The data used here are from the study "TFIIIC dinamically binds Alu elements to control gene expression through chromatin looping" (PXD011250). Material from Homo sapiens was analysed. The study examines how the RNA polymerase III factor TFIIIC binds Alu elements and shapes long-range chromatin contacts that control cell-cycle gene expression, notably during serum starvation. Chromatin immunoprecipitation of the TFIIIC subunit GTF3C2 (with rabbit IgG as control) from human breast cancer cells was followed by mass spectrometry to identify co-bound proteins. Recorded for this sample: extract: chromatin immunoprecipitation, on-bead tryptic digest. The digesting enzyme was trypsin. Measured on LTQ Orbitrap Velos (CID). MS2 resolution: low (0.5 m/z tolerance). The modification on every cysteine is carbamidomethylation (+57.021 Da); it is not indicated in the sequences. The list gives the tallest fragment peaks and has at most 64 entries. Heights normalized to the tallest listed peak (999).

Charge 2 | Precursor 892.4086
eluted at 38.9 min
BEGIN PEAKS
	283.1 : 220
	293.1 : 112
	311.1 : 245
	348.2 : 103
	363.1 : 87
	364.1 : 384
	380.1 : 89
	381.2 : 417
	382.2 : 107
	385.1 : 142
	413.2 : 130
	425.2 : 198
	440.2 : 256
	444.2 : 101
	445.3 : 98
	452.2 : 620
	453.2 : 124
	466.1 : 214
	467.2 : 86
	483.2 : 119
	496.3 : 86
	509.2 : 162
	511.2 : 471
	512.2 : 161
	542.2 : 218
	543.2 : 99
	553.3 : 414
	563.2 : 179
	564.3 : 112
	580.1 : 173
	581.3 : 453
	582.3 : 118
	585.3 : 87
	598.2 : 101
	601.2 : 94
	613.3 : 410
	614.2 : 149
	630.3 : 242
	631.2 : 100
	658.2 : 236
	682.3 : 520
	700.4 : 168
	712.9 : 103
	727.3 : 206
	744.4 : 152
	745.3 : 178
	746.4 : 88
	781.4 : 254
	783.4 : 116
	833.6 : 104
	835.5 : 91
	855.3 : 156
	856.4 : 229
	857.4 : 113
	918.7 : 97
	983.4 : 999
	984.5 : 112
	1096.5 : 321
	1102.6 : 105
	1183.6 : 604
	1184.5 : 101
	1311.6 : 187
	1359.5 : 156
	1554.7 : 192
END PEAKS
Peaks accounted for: y3+ at 425.2, y4+ at 496.3, y5+ at 553.3, y6+ at 682.3, y7+ at 781.4, y9+ at 983.4, y10+ at 1096.5, y11+ at 1183.6, y12+ at 1311.6, y14+ at 1554.7, b5+ at 601.2, b10+ at 1102.6, b13+ at 1359.5, b7-H2O+ at 783.4, y9+ isotope at 984.5, y11+ isotope at 1184.5
Peptide candidates:
#1 TQDQQSLSDVEGAYSR | very high, 99%
Mods: none | Intensity explained: 34% | Bond coverage: 10 of 15 | Species: Homo sapiens | Precursor neutral mass: 1782.803 Da | Order not fixed by the main ion series: T1-Q2, D3-Q4, S8-D9, Y14-R16